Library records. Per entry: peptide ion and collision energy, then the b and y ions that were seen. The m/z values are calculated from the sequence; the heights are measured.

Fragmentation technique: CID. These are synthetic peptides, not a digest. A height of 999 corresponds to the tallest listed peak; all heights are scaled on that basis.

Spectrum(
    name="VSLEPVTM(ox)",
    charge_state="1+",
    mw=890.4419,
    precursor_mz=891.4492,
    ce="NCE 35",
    mz=[267.101, 366.169, 429.234, 463.222, 526.287, 592.265, 625.356, 705.349, 726.403, 792.381],
    intensity=[60, 10, 20, 999, 40, 60, 230, 80, 200, 10],
    label=["y2", "y3", "b4", "y4", "b5", "y5", "b6", "y6", "b7", "y7"]
)

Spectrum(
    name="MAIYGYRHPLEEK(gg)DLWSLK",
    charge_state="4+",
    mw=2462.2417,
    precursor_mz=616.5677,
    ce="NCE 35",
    mz=[203.085, 260.197, 316.169, 323.700, 347.229, 444.557, 479.232, 487.571, 491.265, 496.742, 502.282, 533.308, 536.254, 536.951, 545.269, 566.803, 568.284, 601.811, 606.626, 631.325, 643.339, 644.321, 646.392, 662.346, 666.332, 687.867, 706.347, 716.701, 730.853, 735.358, 736.393, 754.395, 761.419, 773.053, 851.922, 909.436, 992.477, 1074.547],
    intensity=[50, 10, 40, 10, 60, 20, 10, 10, 60, 40, 50, 170, 10, 20, 10, 30, 120, 10, 80, 10, 20, 80, 120, 150, 40, 10, 60, 559, 50, 60, 120, 999, 150, 60, 60, 20, 50, 30],
    label=["b2", "y2", "b3", "y5++", "y3", "b11+++", "b4", "b12+++", "y11+++", "b8++", "y7++", "y4", "b5", "y12+++", "b9++", "y8++", "b13+++", "b10++", "b14+++", "y9++", "y14+++", "b15+++", "y5", "y15+++", "b11++", "y10++", "b16+++", "y16+++", "b12++", "b17+++", "y11++", "y17+++", "y6", "b18+++", "b13++", "b14++", "b8", "y16++"]
)

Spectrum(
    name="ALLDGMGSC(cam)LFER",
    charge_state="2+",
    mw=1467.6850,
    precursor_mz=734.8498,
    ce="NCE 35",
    mz=[298.213, 304.162, 406.192, 413.239, 451.230, 470.261, 500.223, 528.734, 564.314, 586.247, 601.301, 642.789, 658.323, 699.331, 724.345, 745.355, 811.377, 868.398, 905.386, 999.439, 1018.470, 1056.460, 1165.538, 1171.487, 1284.571, 1294.581],
    intensity=[70, 110, 20, 160, 250, 70, 20, 40, 110, 110, 250, 679, 80, 80, 230, 30, 230, 999, 50, 180, 120, 370, 60, 350, 60, 60],
    label=["b3", "y2", "y6++", "b4", "y3", "b5", "y8++", "y9++", "y4", "y10++", "b6", "y11++", "b7", "y12++", "y5", "b8", "y6", "y7", "b9", "y8", "b10", "y9", "b11", "y10", "y11", "b12"]
)

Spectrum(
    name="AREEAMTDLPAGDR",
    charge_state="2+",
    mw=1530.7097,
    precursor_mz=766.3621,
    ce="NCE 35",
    mz=[357.188, 418.204, 486.231, 515.257, 557.268, 628.341, 688.308, 730.844, 743.368, 789.356, 844.416, 904.383, 975.456, 1017.467, 1046.494, 1175.536, 1185.557, 1304.579, 1357.605],
    intensity=[10, 10, 60, 80, 20, 859, 20, 30, 50, 10, 50, 999, 40, 110, 100, 30, 20, 40, 150],
    label=["b3", "y4", "b4", "y5", "b5", "y6", "b6", "y13++", "y7", "b7", "y8", "b8", "y9", "b9", "y10", "y11", "b11", "y12", "b13"]
)

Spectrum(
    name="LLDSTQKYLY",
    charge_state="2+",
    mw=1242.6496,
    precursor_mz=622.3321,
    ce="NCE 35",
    mz=[182.081, 227.175, 295.165, 342.202, 429.234, 451.735, 458.229, 475.253, 509.248, 530.282, 531.795, 565.790, 586.324, 658.341, 714.382, 786.436, 815.430, 902.462, 949.499, 1017.489, 1062.583, 1130.573],
    intensity=[160, 80, 160, 80, 30, 20, 50, 380, 130, 70, 809, 500, 120, 80, 90, 80, 50, 80, 559, 260, 999, 20],
    label=["y1", "b2", "y2", "b3", "b4", "y7++", "y3", "b8++", "y8++", "b5", "b9++", "y9++", "y4", "b6", "y5", "b7", "y6", "y7", "b8", "y8", "b9", "y9"]
)

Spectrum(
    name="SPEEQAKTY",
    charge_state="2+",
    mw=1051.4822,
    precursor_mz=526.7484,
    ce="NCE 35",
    mz=[182.081, 185.092, 283.129, 305.663, 314.135, 370.185, 385.688, 411.224, 434.706, 436.211, 443.177, 482.261, 483.232, 571.236, 610.320, 642.273, 739.362, 770.368, 868.405, 871.416, 965.457],
    intensity=[310, 130, 709, 10, 150, 20, 30, 310, 60, 390, 200, 330, 609, 200, 280, 420, 280, 999, 270, 470, 20],
    label=["y1", "b2", "y2", "y5++", "b3", "y6++", "b7++", "y3", "y7++", "b8++", "b4", "y4", "y8++", "b5", "y5", "b6", "y6", "b7", "y7", "b8", "y8"]
)

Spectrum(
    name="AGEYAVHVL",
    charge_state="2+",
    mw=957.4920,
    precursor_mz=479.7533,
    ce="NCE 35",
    mz=[231.170, 258.108, 269.671, 351.203, 364.672, 368.229, 414.206, 415.724, 421.172, 444.235, 467.298, 492.209, 538.335, 591.277, 701.398, 728.336, 827.405, 830.441, 887.462],
    intensity=[100, 330, 20, 30, 40, 849, 310, 280, 330, 110, 779, 310, 819, 519, 999, 200, 260, 130, 70],
    label=["y2", "b3", "y5++", "y6++", "b7++", "y3", "b8++", "y7++", "b4", "y8++", "y4", "b5", "y5", "b6", "y6", "b7", "b8", "y7", "y8"]
)

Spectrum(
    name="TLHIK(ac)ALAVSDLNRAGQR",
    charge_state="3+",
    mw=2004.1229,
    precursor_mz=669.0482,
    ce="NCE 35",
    mz=[352.198, 407.736, 445.777, 465.282, 508.765, 558.299, 593.818, 635.388, 650.360, 685.879, 706.425, 709.904, 770.931, 814.464, 819.509, 827.473, 890.546, 896.003, 916.013, 989.614, 1076.646, 1115.592, 1191.673],
    intensity=[175, 150, 25, 75, 25, 50, 150, 200, 875, 300, 50, 25, 999, 50, 50, 925, 100, 600, 50, 25, 50, 25, 25],
    label=["b3", "y7++", "b8++", "b4", "y9++", "y10++", "y11++", "b5", "y12++", "y13++", "b6", "b13++", "y14++", "y7", "b7", "y15++", "b8", "y16++", "b17++", "b9", "b10", "y10", "b11"]
)